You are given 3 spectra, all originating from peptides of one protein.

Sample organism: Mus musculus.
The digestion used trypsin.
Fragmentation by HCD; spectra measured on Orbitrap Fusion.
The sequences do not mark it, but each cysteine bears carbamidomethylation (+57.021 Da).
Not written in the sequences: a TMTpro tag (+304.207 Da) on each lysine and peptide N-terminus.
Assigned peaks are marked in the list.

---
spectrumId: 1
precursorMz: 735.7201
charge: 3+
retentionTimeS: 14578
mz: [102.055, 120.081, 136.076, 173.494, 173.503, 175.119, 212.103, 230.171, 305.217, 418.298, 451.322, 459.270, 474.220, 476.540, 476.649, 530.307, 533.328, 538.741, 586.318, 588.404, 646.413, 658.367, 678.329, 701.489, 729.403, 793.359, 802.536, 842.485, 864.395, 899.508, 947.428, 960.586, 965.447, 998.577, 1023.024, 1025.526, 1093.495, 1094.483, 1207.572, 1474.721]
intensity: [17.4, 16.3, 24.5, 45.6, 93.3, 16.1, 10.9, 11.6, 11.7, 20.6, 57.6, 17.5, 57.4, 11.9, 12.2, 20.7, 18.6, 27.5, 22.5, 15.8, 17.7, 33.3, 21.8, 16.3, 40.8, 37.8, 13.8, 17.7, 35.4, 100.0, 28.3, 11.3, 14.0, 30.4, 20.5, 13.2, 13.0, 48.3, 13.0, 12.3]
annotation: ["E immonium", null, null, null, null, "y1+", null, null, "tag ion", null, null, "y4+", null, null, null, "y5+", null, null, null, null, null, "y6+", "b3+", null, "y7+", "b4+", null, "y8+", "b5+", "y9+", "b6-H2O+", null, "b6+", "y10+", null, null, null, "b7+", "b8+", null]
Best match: N(deam)EEDATELVGLAQAVNAR (95%)

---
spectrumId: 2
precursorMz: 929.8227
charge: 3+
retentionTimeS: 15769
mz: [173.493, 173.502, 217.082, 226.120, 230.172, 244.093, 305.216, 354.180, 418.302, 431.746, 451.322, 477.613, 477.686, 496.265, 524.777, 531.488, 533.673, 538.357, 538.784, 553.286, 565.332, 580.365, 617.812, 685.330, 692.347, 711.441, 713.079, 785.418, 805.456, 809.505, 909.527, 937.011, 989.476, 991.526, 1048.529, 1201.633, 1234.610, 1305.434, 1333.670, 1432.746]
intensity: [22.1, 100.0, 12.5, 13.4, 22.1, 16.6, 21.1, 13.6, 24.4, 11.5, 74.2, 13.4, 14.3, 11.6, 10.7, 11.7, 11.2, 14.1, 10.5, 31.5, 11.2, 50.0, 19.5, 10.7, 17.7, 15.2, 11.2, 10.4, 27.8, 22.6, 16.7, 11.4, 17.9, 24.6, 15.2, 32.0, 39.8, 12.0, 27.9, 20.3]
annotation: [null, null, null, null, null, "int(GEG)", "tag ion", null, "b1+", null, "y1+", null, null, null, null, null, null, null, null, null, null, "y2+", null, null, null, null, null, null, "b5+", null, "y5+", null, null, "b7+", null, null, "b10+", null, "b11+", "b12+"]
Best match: IGLGCGEGGEVVVTDMDTIEK (99%)

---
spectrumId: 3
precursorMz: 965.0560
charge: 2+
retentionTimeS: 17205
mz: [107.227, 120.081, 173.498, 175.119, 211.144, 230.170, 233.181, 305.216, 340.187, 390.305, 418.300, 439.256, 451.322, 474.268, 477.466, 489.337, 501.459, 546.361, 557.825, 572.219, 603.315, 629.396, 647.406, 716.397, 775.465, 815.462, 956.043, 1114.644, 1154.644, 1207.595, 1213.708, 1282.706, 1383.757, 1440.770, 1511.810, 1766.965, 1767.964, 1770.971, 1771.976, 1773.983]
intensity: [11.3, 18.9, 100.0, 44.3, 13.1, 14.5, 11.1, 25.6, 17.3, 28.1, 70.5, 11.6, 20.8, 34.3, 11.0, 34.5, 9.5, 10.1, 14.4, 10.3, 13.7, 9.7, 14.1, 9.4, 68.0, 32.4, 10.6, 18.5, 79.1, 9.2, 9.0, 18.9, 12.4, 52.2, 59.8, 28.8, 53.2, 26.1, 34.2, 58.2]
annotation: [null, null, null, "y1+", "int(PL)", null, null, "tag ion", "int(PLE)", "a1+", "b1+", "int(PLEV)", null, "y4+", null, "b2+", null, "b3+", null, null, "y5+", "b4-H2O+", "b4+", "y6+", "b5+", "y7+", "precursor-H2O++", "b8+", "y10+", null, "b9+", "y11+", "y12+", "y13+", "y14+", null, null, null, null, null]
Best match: LAGTQPLEVLEAVQ(deam)R (98%)

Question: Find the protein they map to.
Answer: Ubiquitin-like modifier-activating enzyme 1 (Uba1, Q02053).

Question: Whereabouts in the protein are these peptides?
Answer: NEEDATELVGLAQAVNAR (351-368), IGLGCGEGGEVVVTDMDTIEK (490-510), LAGTQPLEVLEAVQR (679-693).

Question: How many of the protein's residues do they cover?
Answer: 54 of 1058 residues, which is 5%.